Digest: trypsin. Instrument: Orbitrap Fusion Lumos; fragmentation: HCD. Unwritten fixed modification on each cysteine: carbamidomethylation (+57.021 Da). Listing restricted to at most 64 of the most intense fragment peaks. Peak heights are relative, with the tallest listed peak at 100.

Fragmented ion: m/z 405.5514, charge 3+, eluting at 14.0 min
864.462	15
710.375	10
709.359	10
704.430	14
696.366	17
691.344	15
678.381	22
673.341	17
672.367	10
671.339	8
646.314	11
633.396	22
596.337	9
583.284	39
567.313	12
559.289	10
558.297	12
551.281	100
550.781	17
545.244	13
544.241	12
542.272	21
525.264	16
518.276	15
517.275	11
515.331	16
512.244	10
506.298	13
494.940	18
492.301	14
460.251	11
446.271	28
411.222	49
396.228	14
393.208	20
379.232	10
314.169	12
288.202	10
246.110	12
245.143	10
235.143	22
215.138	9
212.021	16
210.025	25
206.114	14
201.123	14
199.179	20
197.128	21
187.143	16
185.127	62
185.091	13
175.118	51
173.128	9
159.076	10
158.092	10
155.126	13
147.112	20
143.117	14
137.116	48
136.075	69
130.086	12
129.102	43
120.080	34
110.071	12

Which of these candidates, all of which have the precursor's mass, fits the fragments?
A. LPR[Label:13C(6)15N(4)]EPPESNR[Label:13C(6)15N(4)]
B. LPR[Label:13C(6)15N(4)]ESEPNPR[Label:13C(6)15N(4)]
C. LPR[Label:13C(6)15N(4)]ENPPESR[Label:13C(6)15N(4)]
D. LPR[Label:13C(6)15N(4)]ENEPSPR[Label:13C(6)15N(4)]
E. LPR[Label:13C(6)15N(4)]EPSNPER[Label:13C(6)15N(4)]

Option E. Count of matched b and y ions: 4 for A, 5 for B, 4 for C, 4 for D and 8 for E.

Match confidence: 99%
Assigned peaks: 185.13 -> y1 | 206.11 -> y3²⁺ | 314.17 -> y2 | 393.21 -> y3-H2O | 411.22 -> y3 | 506.30 -> b4 | 525.26 -> y4 | 542.27 -> y9-H2O²⁺ | 551.28 -> y9²⁺ | 672.37 -> b6-H2O | 691.34 -> y6-H2O | 709.36 -> y6